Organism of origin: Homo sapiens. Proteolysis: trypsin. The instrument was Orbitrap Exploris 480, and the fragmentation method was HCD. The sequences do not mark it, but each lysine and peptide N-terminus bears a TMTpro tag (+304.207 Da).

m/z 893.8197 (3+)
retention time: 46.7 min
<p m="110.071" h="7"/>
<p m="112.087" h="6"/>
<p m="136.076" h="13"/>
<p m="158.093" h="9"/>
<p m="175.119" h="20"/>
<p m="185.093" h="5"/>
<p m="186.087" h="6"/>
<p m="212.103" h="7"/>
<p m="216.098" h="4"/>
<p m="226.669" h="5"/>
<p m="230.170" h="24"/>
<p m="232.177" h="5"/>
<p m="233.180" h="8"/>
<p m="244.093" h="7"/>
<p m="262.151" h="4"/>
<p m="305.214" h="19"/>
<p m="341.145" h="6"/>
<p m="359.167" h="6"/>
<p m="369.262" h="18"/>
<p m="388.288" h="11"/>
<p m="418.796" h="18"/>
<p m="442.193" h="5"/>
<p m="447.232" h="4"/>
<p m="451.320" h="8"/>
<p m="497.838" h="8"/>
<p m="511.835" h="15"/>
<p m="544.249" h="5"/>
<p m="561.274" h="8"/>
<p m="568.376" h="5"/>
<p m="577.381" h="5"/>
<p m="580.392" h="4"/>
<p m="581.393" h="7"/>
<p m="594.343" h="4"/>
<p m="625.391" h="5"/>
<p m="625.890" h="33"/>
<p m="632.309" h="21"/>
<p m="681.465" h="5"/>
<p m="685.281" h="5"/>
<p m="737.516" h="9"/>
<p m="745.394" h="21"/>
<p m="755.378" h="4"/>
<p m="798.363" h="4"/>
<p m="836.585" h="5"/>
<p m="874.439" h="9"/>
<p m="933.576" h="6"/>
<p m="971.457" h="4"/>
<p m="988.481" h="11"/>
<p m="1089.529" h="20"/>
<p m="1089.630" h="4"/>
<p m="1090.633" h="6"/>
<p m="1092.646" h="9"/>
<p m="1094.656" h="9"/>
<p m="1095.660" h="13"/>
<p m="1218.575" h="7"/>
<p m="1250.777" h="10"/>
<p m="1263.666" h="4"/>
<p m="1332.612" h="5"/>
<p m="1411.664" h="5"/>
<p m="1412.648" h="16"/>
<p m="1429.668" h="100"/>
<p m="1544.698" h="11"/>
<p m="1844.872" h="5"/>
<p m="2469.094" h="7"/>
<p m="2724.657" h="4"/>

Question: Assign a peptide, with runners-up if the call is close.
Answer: KVWLDPNETNEIANANSR
Confidence in the match: near certain

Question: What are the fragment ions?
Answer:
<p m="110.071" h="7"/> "?"
<p m="112.087" h="6"/> "imm R-NH3"
<p m="136.076" h="13"/> "?"
<p m="158.093" h="9"/> "y(1)-NH3"
<p m="175.119" h="20"/> "y(1)"
<p m="185.093" h="5"/> "?"
<p m="186.087" h="6"/> "internal AN"
<p m="212.103" h="7"/> "internal PN"
<p m="216.098" h="4"/> "internal TN"
<p m="226.669" h="5"/> "?"
<p m="230.170" h="24"/> "?"
<p m="232.177" h="5"/> "?"
<p m="233.180" h="8"/> "?"
<p m="244.093" h="7"/> "internal NE"
<p m="262.151" h="4"/> "y(2)"
<p m="305.214" h="19"/> "cleaved tag"
<p m="341.145" h="6"/> "internal PNE"
<p m="359.167" h="6"/> "y(3)-NH3"
<p m="369.262" h="18"/> "b(1)++"
<p m="388.288" h="11"/> "?"
<p m="418.796" h="18"/> "b(2)++"
<p m="442.193" h="5"/> "internal PNET"
<p m="447.232" h="4"/> "y(4)"
<p m="451.320" h="8"/> "?"
<p m="497.838" h="8"/> "?"
<p m="511.835" h="15"/> "b(3)++"
<p m="544.249" h="5"/> "y(5)-NH3"
<p m="561.274" h="8"/> "y(5)"
<p m="568.376" h="5"/> "b(4)++"
<p m="577.381" h="5"/> "?"
<p m="580.392" h="4"/> "?"
<p m="581.393" h="7"/> "?"
<p m="594.343" h="4"/> "?"
<p m="625.391" h="5"/> "?"
<p m="625.890" h="33"/> "b(5)++"
<p m="632.309" h="21"/> "y(6)"
<p m="681.465" h="5"/> "?"
<p m="685.281" h="5"/> "internal PNETNE"
<p m="737.516" h="9"/> "b(1)"
<p m="745.394" h="21"/> "y(7)"
<p m="755.378" h="4"/> "?"
<p m="798.363" h="4"/> "?"
<p m="836.585" h="5"/> "b(2)"
<p m="874.439" h="9"/> "y(8)"
<p m="933.576" h="6"/> "?"
<p m="971.457" h="4"/> "y(9)-NH3"
<p m="988.481" h="11"/> "y(9)"
<p m="1089.529" h="20"/> "y(10)"
<p m="1089.630" h="4"/> "?"
<p m="1090.633" h="6"/> "?"
<p m="1092.646" h="9"/> "?"
<p m="1094.656" h="9"/> "?"
<p m="1095.660" h="13"/> "?"
<p m="1218.575" h="7"/> "y(11)"
<p m="1250.777" h="10"/> "b(5)"
<p m="1263.666" h="4"/> "?"
<p m="1332.612" h="5"/> "y(12)"
<p m="1411.664" h="5"/> "y(13)-H2O"
<p m="1412.648" h="16"/> "y(13)-NH3"
<p m="1429.668" h="100"/> "y(13)"
<p m="1544.698" h="11"/> "y(14)"
<p m="1844.872" h="5"/> "?"
<p m="2469.094" h="7"/> "?"
<p m="2724.657" h="4"/> "?"

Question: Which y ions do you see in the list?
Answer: y1, y2, y4, y5, y6, y7, y8, y9, y10, y11, y12, y13 and y14.

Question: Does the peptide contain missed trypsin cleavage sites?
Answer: Count: 1. Location: after K1.

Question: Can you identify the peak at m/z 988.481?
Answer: It is y(9) at m/z 988.481: the last 9 residues (NEIANANSR), charge 1+.

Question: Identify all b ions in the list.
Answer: b1, b2, b3, b4 and b5.